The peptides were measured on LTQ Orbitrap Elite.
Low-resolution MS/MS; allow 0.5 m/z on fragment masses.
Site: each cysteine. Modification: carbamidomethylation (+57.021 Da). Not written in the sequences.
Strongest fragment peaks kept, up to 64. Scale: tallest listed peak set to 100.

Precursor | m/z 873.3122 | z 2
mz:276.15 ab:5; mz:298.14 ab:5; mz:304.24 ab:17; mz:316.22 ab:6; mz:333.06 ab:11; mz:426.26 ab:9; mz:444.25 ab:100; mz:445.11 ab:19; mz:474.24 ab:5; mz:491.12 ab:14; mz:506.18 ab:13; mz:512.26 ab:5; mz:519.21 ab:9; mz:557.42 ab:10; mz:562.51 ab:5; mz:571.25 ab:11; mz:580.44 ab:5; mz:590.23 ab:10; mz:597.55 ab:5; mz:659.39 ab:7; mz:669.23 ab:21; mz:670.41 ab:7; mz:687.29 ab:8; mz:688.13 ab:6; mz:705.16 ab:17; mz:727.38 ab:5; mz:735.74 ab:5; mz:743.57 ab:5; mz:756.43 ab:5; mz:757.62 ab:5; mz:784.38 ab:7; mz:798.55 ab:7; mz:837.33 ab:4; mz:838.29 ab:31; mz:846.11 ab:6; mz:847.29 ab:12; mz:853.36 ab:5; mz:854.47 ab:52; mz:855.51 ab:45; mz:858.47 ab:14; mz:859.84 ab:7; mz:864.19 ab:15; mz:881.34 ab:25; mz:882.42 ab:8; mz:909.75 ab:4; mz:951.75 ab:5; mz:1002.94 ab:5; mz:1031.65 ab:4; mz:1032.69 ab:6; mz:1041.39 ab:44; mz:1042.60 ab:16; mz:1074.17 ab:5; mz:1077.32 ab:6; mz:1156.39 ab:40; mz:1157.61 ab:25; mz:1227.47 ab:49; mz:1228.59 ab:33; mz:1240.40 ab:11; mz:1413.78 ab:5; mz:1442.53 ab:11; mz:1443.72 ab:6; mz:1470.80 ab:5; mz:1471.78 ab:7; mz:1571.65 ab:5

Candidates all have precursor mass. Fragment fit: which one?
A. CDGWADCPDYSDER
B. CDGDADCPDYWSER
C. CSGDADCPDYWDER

Choice A, CDGWADCPDYSDER. For the b and y ions, the match counts are 20 for A, 11 for B and 4 for C.

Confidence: near certain
Fragment assignments: 1227.47 (y10) | 1041.39 (y8) | 1156.39 (y9) | 1228.59 (y10 isotope) | 881.34 (y7) | 669.23 (y5) | 705.16 (b6) | 304.24 (y2) | 864.19 (precursor-H2O(2+)) | 491.12 (a4) | 506.18 (y4) | 847.29 (b7-H2O) | 1240.40 (b10) | 333.06 (b3) | 1442.53 (b12) | 590.23 (b5) | 519.21 (b4) | 687.29 (b6-H2O) | 882.42 (y7 isotope) | 670.41 (y5 isotope) | 784.38 (y6) | 1443.72 (b12 isotope) | 1077.32 (b9) | 735.74 (y12(2+)) | 512.26 (y8-H2O(2+)) | 276.15 (b2) | 837.33 (a7)